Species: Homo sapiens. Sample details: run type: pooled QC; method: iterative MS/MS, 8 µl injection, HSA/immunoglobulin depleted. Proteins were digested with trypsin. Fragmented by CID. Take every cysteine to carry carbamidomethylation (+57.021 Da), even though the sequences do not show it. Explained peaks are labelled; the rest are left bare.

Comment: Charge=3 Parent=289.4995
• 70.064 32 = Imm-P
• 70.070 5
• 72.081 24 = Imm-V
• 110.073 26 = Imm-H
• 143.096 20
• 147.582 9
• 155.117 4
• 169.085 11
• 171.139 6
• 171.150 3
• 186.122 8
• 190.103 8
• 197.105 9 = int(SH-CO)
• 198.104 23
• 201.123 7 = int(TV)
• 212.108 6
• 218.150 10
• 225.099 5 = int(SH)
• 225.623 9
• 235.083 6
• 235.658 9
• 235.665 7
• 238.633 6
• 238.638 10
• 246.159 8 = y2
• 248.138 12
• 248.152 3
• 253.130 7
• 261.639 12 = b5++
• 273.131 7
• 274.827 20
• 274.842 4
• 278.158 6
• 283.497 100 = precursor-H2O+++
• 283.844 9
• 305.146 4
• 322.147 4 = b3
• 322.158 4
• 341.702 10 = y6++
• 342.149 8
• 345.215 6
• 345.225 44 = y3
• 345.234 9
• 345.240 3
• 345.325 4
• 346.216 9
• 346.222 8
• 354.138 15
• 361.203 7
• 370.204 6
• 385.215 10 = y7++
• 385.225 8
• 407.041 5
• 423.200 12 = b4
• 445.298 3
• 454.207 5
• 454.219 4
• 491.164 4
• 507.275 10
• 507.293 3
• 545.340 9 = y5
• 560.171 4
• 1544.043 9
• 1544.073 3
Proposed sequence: PSHTVVAR (0.98)
Calculated monoisotopic mass: 865.4770 Da
Mass error: -0.4 ppm
Matched intensity: 46%
Bond coverage: 6 of 7
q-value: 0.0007
Protein match: Serotransferrin (TF, P02787)
Protein positions: 266-273
Neutral mass: 865.477 Da
Termini: one end was not made by the enzyme